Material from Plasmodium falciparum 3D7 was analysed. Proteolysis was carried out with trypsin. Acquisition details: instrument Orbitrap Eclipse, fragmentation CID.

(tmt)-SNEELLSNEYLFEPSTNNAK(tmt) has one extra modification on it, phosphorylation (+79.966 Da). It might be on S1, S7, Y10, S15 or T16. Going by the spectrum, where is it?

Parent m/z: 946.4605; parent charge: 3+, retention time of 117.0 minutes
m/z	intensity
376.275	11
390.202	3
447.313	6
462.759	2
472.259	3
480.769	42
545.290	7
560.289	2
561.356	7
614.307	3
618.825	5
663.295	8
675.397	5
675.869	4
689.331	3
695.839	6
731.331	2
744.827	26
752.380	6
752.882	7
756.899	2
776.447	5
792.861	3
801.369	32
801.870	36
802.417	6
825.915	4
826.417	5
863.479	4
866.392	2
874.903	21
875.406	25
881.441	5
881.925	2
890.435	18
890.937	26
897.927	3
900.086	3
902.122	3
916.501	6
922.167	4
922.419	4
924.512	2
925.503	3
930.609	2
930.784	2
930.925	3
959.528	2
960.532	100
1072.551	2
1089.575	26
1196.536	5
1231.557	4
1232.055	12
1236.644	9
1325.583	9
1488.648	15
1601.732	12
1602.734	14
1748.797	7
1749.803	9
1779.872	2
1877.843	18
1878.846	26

The observation of y11^2+ at 756.899, b8 at 1196.536 and b9 at 1325.583 is consistent with S7 and inconsistent with Y10. When tested against b3 at 560.289, b4 at 689.331 and b5 at 802.417, the placement at S7 holds and the placement at S1 does not. Evidence: y7^2+ at 480.769, y7 at 960.532 and y8 at 1089.575. Fits S7. Does not fit S15. Modified at S7: (tmt)-SNEELLS(ph)NEYLFEPSTNNAK(tmt).

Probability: 0.99
Peak labels:
y7: 960.532
y7^2+: 480.769
b13 13C: 1878.846
y8: 1089.575
b13: 1877.843
b10: 1488.648
b11 13C: 1602.734
b11: 1601.732
y1: 376.275
y9: 1236.644
b12 13C: 1749.803
b9: 1325.583
y3: 561.356
y8^2+: 545.290
b12: 1748.797
b5: 802.417
y2: 447.313
y4: 675.397
y9^2+: 618.825
b8: 1196.536
y5: 776.447
y6: 863.479
b4: 689.331
y7-17^2+: 472.259
LFE internal: 390.202
y11^2+: 756.899
b13-98: 1779.872
b3: 560.289
y8-17: 1072.551